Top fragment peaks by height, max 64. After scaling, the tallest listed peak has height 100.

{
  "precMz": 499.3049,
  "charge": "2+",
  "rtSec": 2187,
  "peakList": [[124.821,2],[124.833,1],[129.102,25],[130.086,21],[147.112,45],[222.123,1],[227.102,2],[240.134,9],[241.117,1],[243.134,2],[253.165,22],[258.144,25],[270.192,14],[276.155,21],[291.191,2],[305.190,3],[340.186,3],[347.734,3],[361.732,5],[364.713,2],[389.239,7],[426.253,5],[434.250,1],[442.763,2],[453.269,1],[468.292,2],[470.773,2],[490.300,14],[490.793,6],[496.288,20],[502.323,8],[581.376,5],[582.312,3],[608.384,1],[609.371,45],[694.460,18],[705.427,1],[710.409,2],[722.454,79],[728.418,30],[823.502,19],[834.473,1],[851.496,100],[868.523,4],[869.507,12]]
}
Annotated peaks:
851.496 → b7
722.454 → b6
609.371 → b5
147.112 → y1
728.418 → y6
258.144 → y2-18
129.102 → y1-18
253.165 → b2-17
130.086 → y1-17
276.155 → y2
496.288 → b4
823.502 → a7
694.460 → a6
270.192 → b2
490.300 → precursor-18^2
240.134 → b4-17^2
502.323 → y4
389.239 → y3
490.793 → precursor-17^2
426.253 → b7^2
581.376 → a5
361.732 → b6^2
582.312 → internal PELLE
305.190 → b5^2
340.186 → internal PEL
442.763 → y7^2
364.713 → y6^2
243.134 → internal EL
468.292 → a4
227.102 → internal PE
710.409 → y6-18
453.269 → internal PELL
834.473 → b7-17
705.427 → b6-17
434.250 → y7-17^2
Proposed peptide: LRPELLEK
Assignment confidence: 0.99
Modified residues: none
Chemical formula: C45H80N12O13
Error: -1.5 ppm
Explained intensity: 95%
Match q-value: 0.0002
Residues whose order the peaks leave open: P3-E4

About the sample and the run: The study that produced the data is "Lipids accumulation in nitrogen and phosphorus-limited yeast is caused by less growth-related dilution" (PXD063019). The study covers Yarrowia lipolytica and Rhodotorula toruloides. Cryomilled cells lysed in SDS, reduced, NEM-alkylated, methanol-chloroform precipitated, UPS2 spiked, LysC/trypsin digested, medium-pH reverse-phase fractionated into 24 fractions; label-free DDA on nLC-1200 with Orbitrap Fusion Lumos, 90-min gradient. Recorded for this sample: strain: IFO0880; material: cells; method: label-free data-dependent acquisition, Orbitrap Fusion Lumos. Digested with trypsin. Ion dissociation was performed by HCD.